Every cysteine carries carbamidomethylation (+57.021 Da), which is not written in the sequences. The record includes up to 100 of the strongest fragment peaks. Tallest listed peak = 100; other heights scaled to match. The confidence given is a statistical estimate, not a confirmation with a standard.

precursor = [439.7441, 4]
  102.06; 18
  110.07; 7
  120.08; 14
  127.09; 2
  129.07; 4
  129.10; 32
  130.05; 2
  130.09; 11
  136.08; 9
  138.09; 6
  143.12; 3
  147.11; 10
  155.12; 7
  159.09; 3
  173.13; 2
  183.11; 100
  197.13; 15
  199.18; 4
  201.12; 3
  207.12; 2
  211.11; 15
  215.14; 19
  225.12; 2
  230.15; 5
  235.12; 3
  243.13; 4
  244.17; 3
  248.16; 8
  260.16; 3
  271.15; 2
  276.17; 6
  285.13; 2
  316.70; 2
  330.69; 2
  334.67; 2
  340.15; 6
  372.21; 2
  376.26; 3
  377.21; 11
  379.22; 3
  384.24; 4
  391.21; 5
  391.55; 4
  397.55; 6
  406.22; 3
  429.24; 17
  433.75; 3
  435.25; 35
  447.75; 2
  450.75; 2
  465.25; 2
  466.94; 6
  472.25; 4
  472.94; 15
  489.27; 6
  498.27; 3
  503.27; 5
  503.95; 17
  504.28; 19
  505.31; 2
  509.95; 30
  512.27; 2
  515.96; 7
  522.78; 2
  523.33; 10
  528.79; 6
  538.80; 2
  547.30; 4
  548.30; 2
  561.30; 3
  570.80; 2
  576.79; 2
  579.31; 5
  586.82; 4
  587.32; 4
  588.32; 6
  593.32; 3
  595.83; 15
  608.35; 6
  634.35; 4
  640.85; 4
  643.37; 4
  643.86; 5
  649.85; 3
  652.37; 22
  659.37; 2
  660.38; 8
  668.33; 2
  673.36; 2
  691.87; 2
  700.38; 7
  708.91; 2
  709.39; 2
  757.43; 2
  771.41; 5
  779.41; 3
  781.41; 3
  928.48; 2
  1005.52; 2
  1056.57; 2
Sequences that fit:
- [-17.0265]-QVEILNRYPHFKTK	99%
Mods: cyclisation to pyroglutamate on the N-terminus | Theoretical neutral mass: 1754.9468 Da | Error: +0.3 ppm | Organism: Homo sapiens | Neutral mass: 1754.947 Da | Order not shown by the fragments: Q1-V2, R7-Y8
Peak assignments: 102.06 imm(E), 110.07 imm(H), 120.08 imm(F), 129.10 y_1-H2O, 130.09 y_1-NH3, 136.08 imm(Y), 147.11 y_1, 183.11 a_2, 207.12 int. PH-CO, 211.11 b_2, 215.14 int. EI-CO, 225.12 int. EI-H2O, 230.15 y_2-H2O, 235.12 int. PH, 243.13 int. EI, 248.16 y_2, 271.15 int. NR, 276.17 int. FK, 285.13 int. HF, 330.69 y_5^2, 340.15 b_3, 376.26 y_3, 379.22 y_6^2, 384.24 int. LNR, 397.55 y_9^3, 435.25 y_10^3, 472.94 y_11^3, 505.31 y_4-H2O, 515.96 y_12^3, 523.33 y_4, 538.80 y_8^2, 547.30 int. LNRY, 586.82 y_9-H2O^2, 587.32 y_9-NH3^2, 595.83 y_9^2, 643.86 y_10-NH3^2, 652.37 y_10^2, 660.38 y_5, 708.91 y_11^2, 757.43 y_6

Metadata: Sample source (organism): Homo sapiens. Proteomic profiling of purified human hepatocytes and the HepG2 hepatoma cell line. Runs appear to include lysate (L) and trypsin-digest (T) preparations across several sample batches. Experimental condition: method: Q Exactive, LC-MS/MS. The proteins were cleaved with trypsin. Method used for fragmentation: HCD.